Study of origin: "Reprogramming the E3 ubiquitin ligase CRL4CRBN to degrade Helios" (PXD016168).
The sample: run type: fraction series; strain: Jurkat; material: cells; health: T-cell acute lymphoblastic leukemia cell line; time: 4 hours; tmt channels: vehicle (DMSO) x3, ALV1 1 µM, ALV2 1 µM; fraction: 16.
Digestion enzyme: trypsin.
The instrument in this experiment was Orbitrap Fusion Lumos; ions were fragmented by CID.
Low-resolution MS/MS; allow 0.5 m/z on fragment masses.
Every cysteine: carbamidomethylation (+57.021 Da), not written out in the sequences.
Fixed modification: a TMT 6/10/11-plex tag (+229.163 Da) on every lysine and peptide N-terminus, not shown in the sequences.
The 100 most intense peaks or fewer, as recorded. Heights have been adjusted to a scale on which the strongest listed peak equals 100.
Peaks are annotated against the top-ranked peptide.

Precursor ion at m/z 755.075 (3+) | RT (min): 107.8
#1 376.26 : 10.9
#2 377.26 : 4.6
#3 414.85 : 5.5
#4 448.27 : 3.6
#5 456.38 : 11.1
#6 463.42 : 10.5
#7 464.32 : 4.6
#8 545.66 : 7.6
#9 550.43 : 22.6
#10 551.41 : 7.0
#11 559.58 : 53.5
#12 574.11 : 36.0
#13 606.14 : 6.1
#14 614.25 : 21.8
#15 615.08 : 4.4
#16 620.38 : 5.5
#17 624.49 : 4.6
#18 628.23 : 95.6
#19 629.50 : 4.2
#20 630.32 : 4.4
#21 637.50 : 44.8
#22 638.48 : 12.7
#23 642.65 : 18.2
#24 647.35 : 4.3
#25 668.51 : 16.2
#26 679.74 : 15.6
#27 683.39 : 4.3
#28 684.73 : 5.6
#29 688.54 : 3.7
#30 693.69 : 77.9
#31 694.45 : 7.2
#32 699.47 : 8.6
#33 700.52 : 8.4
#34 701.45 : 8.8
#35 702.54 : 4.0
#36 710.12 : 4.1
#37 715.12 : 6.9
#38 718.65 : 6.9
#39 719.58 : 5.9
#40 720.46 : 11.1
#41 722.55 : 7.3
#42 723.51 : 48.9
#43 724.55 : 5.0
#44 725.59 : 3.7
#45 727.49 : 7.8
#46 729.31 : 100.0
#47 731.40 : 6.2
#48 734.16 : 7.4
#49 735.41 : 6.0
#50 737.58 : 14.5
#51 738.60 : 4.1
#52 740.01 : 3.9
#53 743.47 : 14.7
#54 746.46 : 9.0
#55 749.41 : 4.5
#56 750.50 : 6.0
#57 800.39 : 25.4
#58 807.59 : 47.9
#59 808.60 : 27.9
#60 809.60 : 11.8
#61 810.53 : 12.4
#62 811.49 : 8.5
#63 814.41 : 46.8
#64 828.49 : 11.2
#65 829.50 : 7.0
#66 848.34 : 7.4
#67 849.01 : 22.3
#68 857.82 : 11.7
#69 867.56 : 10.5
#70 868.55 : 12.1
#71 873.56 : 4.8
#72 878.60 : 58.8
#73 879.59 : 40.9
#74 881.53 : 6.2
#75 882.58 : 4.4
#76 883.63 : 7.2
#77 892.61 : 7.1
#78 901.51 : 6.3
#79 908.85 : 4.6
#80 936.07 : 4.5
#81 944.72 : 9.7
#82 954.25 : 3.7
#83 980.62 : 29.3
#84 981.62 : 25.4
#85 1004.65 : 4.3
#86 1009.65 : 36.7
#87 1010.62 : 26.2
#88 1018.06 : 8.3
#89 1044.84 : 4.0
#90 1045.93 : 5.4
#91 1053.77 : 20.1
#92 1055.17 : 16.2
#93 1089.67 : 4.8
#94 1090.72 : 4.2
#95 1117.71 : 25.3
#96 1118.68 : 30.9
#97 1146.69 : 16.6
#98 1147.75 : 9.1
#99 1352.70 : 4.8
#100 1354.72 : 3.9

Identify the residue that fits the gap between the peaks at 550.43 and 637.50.
The separation is 87.07, consistent with serine (S) at residue mass 87.03.

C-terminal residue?
K (lysine).

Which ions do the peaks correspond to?
376.26 y1, 463.42 y2, 550.43 y3, 637.50 y4, 750.50 y5, 807.59 y6, 878.60 y7, 1009.65 y8, 1146.69 y9, 574.11 y9^2, 642.65 y10^2, 448.27 b2, 720.46 b6, 867.56 b7, 980.62 b8, 1117.71 b9, 559.58 b9^2, 628.23 b10^2, 693.69 b11^2, 729.31 b12^2, 814.41 b14^2, 857.82 b15^2, 944.72 b17^2, 551.41 y3 13C, 638.48 y4 13C, 808.60 y6 13C, 879.59 y7 13C, 1010.62 y8 13C, 1147.75 y9 13C

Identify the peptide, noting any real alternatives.
FAASGGFLHHMAGLSSSK
Probability correct: 0.99
Competing matches: none

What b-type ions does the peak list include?
b2, b6, b7, b8, b9, b10, b11, b12, b14, b15 and b17.

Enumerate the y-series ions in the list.
y1, y2, y3, y4, y5, y6, y7, y8, y9 and y10.

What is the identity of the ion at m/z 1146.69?
At m/z 1146.69 the ion is y9, which denotes the last 9 residues (HMAGLSSSK), charge 1+.

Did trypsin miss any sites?
None.